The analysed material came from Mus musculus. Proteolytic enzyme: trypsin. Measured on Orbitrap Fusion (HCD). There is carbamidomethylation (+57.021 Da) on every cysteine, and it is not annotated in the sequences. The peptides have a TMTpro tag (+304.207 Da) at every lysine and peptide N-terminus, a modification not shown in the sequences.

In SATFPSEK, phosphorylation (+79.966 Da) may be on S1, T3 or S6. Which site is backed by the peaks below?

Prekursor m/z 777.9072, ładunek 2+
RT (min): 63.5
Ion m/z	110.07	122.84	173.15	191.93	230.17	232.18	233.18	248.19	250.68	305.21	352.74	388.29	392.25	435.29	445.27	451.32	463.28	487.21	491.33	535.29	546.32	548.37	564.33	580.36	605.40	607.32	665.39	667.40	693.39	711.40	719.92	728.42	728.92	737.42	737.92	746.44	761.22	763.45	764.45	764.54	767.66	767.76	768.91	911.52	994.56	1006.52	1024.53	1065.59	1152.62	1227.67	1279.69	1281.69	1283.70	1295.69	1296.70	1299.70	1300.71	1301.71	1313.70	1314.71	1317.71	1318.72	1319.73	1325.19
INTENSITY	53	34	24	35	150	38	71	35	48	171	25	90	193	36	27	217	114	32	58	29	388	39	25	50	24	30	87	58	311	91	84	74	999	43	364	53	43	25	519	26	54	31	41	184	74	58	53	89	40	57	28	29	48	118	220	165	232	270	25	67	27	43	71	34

The modification must be on T3, not on S1, to fit b1 at 392.25 and b2 at 463.28. Modification at T3 explains y3 at 667.40, y4 at 764.45 and y5 at 911.52; modification at S6 does not. The location is T3: SAT(ph)FPSEK.

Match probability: 99%
Assigned peaks:
mz,ion
728.92,parent-H3PO4++
764.45,y4
546.32,b3-H3PO4
693.39,b4-H3PO4
451.32,y1
392.25,b1
911.52,y5
305.21,tag ion
463.28,b2
1065.59,y7-H3PO4
994.56,y6-H3PO4
1006.52,b7-H3PO4
667.40,y3
746.44,y4-H2O
580.36,y2
768.91,parent-H2O++
435.29,a2
445.27,b2-H2O